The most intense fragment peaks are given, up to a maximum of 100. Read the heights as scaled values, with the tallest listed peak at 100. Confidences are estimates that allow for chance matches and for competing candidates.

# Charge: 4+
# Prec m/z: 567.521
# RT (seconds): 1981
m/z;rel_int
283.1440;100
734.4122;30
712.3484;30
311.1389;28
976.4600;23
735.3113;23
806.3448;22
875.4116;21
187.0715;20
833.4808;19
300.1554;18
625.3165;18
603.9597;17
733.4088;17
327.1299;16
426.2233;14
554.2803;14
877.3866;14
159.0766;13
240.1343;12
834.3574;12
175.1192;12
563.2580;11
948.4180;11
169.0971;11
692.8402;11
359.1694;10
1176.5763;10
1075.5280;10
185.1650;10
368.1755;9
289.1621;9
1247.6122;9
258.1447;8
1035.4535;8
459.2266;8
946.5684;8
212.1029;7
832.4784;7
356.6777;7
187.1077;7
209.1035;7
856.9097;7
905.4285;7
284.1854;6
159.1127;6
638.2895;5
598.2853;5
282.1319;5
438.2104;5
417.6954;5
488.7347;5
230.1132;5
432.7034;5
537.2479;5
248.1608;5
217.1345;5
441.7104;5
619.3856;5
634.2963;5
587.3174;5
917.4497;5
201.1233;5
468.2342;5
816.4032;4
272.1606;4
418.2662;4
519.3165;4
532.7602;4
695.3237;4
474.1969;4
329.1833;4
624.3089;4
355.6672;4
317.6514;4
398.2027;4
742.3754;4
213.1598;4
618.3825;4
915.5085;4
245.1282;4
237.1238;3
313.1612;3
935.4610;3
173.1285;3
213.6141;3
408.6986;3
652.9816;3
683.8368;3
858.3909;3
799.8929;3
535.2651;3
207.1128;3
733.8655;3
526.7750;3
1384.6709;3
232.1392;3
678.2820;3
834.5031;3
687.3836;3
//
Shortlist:
- FYFPNDVHATVTYSAQHNR: almost certain
Calculated monoisotopic mass: 2266.0556 Da
Explained intensity: 53%
Backbone bonds with an ion: 17 of 18
Protein match: Lipoprotein (MXAN_6709, Q1CXP7)
Position in protein: 200-218
Organism: Myxococcus xanthus
Residues the ladder does not order: F1-Y2
Explained peaks: 283.1440 -> a2, 712.3484 -> y6, 311.1389 -> b2, 976.4600 -> y8, 875.4116 -> y7, 625.3165 -> y5, 603.9597 -> y16 3+, 327.1299 -> int(PND), 426.2233 -> y3, 554.2803 -> y4, 159.0766 -> int(SA), 175.1192 -> y1, 692.8402 -> y12 2+, 359.1694 -> int(FPN), 1176.5763 -> y10, 1075.5280 -> y9, 289.1621 -> y2, 1247.6122 -> y11, 212.1029 -> int(PN), 356.6777 -> y6 2+, 209.1035 -> int(HA), 856.9097 -> y15 2+, 905.4285 -> y16 2+, 438.2104 -> y7 2+, 488.7347 -> y8 2+, 537.2479 -> b4-H2O, 217.1345 -> int(FP-CO), 634.2963 -> int(PNDVHA), 201.1233 -> int(TV), 272.1606 -> int(ATV), 695.3237 -> y6-NH3, 474.1969 -> int(FPND), 624.3089 -> y11 2+, 742.3754 -> y13 2+, 245.1282 -> int(FP), 313.1612 -> y5 2+, 173.1285 -> int(TV-CO), 213.6141 -> y3 2+, 652.9816 -> y17 3+, 683.8368 -> y12-H2O 2+, 858.3909 -> y7-NH3, 799.8929 -> y14 2+, 733.8655 -> y13-NH3 2+, 1384.6709 -> y12
Apparently also in the isolation window: VSAAAGDC[+57.0215]EVR [z=2] - 187.1077 -> b2, 258.1447 -> b3, 329.1833 -> b4, 563.2580 -> y4, 735.3113 -> y6, 806.3448 -> y7, 877.3866 -> y8, 948.4180 -> y9, 1035.4535 -> y10

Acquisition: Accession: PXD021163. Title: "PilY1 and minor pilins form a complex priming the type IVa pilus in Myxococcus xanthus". Source organism: Myxococcus xanthus DK 1622. Experimental condition: strain: DK1622 derivative. Protease for the digest: trypsin. The experiment used Q Exactive as its mass spectrometer.